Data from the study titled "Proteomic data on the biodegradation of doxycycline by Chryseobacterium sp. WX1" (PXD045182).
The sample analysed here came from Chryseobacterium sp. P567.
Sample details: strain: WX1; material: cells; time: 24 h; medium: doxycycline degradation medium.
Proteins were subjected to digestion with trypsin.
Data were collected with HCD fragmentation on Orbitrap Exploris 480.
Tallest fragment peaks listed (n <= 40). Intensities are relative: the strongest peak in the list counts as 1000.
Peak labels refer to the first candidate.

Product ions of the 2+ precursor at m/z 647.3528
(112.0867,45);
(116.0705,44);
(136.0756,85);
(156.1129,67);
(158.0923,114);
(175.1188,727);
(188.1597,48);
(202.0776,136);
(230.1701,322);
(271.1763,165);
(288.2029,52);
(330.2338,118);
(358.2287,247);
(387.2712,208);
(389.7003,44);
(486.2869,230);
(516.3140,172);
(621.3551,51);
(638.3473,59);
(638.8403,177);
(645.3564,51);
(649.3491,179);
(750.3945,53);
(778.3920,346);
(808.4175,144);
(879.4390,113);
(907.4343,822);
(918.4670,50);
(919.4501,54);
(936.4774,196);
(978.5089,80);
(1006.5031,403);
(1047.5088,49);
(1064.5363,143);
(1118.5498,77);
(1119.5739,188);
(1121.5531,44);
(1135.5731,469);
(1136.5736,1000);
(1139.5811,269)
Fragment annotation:
175.1188: y1+
288.2029: y2+
387.2712: y3+
516.3140: y4+
645.3564: y5+
808.4175: y6+
936.4774: y7+
358.2287: b1+
486.2869: b2+
649.3491: b3+
778.3920: b4+
907.4343: b5+
1006.5031: b6+
158.0923: y1-NH3+
271.1763: y2-NH3+
918.4670: y7-H2O+
919.4501: y7-NH3+
330.2338: a1+
621.3551: a3+
750.3945: a4+
879.4390: a5+
978.5089: a6+
638.3473: precursor-H2O++
638.8403: precursor-NH3++
112.0867: imm(R-NH3)
136.0756: imm(Y)
230.1701: tag ion
Suggested sequence: (tmt)-QQYEEVLR - secure
Monoisotopic mass: 1292.6928 Da
Matched intensity: 67%
Backbone bonds with an ion: 7 of 7
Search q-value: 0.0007
Protein: Phenylacetic acid degradation bifunctional protein PaaZ (paaZ, A0AAD0YY87)
Position in protein: 341-348
Stretches of unproven order: none